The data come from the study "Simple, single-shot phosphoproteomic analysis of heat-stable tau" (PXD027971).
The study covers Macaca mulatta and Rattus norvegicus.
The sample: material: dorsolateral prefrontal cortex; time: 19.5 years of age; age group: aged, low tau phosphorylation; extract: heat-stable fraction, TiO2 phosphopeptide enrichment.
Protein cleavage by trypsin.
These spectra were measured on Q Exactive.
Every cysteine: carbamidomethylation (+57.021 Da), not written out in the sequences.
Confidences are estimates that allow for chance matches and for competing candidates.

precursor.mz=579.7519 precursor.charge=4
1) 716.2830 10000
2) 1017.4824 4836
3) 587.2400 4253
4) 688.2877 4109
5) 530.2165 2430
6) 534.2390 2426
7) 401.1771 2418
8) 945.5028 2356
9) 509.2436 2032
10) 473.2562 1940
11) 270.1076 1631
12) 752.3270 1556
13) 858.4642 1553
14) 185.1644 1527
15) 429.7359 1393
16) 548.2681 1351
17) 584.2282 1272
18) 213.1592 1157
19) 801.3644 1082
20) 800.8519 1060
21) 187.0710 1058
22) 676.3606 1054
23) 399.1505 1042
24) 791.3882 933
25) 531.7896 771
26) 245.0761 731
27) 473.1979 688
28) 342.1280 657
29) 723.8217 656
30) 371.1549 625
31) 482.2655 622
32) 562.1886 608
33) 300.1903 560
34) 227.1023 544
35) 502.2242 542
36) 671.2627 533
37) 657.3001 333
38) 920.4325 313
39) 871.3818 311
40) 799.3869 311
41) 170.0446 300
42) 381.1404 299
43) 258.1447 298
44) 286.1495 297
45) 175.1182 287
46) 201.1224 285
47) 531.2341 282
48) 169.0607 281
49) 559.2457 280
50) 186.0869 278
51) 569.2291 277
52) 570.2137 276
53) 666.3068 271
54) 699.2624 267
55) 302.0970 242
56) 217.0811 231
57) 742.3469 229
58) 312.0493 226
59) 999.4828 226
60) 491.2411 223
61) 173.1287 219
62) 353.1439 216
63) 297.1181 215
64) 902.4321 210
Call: REDEGEPGDEGQPEDKGSQEK - confident, 99%
PTMs: none
Monoisotopic mass: 2314.9786 Da
Error: -0.0 ppm
Explained intensity: 73%
Cleavages seen: 14 of 20
From protein: Transcription elongation factor A like 6 (TCEAL6, F6V1R2)
Residues: 48-68
Protein's organism: Macaca mulatta
Order taken from the database: R1-E2, E10-Q12, S18-K21
Ions assigned:
169.06 int EG-H2O
186.09 int GQ
187.07 int EG
217.08 int ED-CO
227.10 int EP
245.08 int ED
258.14 y2-H2O+
270.11 int PGD
286.15 b2+
302.10 int DEG
342.13 int PED
399.15 int EPGD
401.18 b3+
491.24 y4+
502.22 a4+
509.24 y9++
530.22 b4+
531.23 y5-NH3+
534.24 y15+++
548.27 y5+
559.25 a5+
569.23 b5-H2O+
570.21 b5-NH3+
584.23 int PGDEGQ
587.24 b5+
657.30 y12-H2O++
666.31 y12++
676.36 y6+
688.29 a6+
699.26 b6-NH3+
716.28 b6+
723.82 y13++
752.33 y14++
791.39 y7+
800.85 y15++
920.43 y8+
999.48 y9-H2O+
1017.48 y9+